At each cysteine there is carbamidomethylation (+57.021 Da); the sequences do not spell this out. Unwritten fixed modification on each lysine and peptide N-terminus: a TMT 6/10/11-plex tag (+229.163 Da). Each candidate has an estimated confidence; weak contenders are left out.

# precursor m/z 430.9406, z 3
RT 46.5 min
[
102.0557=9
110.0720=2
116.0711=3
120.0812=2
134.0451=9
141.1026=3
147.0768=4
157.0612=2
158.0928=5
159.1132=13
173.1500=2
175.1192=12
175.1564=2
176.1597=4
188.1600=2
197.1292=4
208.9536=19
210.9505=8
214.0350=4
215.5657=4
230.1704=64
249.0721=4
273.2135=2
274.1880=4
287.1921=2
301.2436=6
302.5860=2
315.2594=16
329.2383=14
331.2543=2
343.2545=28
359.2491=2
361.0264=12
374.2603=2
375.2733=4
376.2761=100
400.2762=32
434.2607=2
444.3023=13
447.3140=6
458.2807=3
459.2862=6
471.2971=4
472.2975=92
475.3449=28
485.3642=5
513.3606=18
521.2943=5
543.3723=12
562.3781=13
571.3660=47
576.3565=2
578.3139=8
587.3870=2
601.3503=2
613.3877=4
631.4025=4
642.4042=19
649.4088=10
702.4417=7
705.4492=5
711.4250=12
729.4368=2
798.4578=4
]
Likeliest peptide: IEVASSVK
Reliability: high
Molecular formula: C52[13C]8H105N11[15N]2O17
Calculated monoisotopic mass: 1289.7960 Da
Precursor mass error: +3.0 ppm
Share of listed intensity explained: 65%
Bonds covered: 7 of 7
Source protein: Sarcoplasmic/endoplasmic reticulum calcium ATPase 2 (Atp2a2, O55143)
Species: Mus musculus
Order taken from the database: none
Matched peaks:
[
102.0557=9 immonium E
110.0720=2 ?
116.0711=3 ?
120.0812=2 ?
134.0451=9 ?
141.1026=3 ?
147.0768=4 ?
157.0612=2 ?
158.0928=5 ?
159.1132=13 ?
173.1500=2 ?
175.1192=12 ?
175.1564=2 ?
176.1597=4 ?
188.1600=2 ?
197.1292=4 ?
208.9536=19 ?
210.9505=8 ?
214.0350=4 ?
215.5657=4 ?
230.1704=64 whole tag
249.0721=4 ?
273.2135=2 ?
274.1880=4 ?
287.1921=2 ?
301.2436=6 ?
302.5860=2 ?
315.2594=16 a1
329.2383=14 ?
331.2543=2 ?
343.2545=28 b1
359.2491=2 y1-NH3
361.0264=12 ?
374.2603=2 ?
375.2733=4 ?
376.2761=100 y1
400.2762=32 ?
434.2607=2 ?
444.3023=13 a2
447.3140=6 ?
458.2807=3 ?
459.2862=6 ?
471.2971=4 ?
472.2975=92 b2
475.3449=28 y2
485.3642=5 ?
513.3606=18 ?
521.2943=5 ?
543.3723=12 a3
562.3781=13 y3
571.3660=47 b3
576.3565=2 ?
578.3139=8 ?
587.3870=2 ?
601.3503=2 ?
613.3877=4 ?
631.4025=4 y4-H2O
642.4042=19 b4
649.4088=10 y4
702.4417=7 y5-H2O
705.4492=5 ?
711.4250=12 b5-H2O
729.4368=2 b5
798.4578=4 b6-H2O
]

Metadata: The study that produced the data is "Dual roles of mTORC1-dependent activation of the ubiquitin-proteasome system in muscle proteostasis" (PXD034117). The sample derives from Mus musculus. Experimental condition: material: skeletal muscle. Protease used: trypsin. Recorded on Q Exactive HF.